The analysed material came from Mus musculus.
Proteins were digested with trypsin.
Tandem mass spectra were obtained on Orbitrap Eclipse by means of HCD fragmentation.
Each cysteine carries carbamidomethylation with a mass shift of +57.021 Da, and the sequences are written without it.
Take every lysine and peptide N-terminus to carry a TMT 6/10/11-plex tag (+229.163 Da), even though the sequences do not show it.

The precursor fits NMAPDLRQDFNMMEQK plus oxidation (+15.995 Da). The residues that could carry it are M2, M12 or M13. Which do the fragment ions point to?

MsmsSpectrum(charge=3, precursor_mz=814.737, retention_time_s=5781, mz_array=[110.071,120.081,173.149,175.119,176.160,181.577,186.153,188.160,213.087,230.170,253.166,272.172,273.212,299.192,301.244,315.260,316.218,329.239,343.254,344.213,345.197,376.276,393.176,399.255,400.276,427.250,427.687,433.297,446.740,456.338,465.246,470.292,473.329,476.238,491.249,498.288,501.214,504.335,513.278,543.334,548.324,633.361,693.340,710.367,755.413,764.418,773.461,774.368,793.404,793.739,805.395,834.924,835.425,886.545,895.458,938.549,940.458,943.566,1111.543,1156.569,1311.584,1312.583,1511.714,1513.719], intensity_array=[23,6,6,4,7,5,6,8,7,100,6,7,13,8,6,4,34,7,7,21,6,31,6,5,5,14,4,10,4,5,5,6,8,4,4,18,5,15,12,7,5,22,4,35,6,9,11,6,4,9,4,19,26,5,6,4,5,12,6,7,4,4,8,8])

The site turns out to be M2: NM[Oxidation]APDLRQDFNMMEQK. The modification must be on M2, not on M12, to fit b(5) at 774.368, y(11)^2+ at 834.924 and y(7) at 1156.569. y(4) at 764.418, y(11)^2+ at 834.924 and y(7) at 1156.569 will fit M2 but will not fit M13.

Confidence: almost certain
Matched peaks:
120.081: immonium F
230.170: cleaved tag
316.218: a(1)
344.213: b(1)
376.276: y(1)
427.250: b(2)-CH4SO
491.249: b(2)
498.288: b(3)-CH4SO
504.335: y(2)
513.278: b(7)-H2O^2+
710.367: b(5)-CH4SO
764.418: y(4)
774.368: b(5)
793.404: p-CH4SO^3+
793.739: p-CH4SO^3+ M+1
834.924: y(11)^2+
835.425: y(11)^2+ M+1
895.458: y(5)
1156.569: y(7)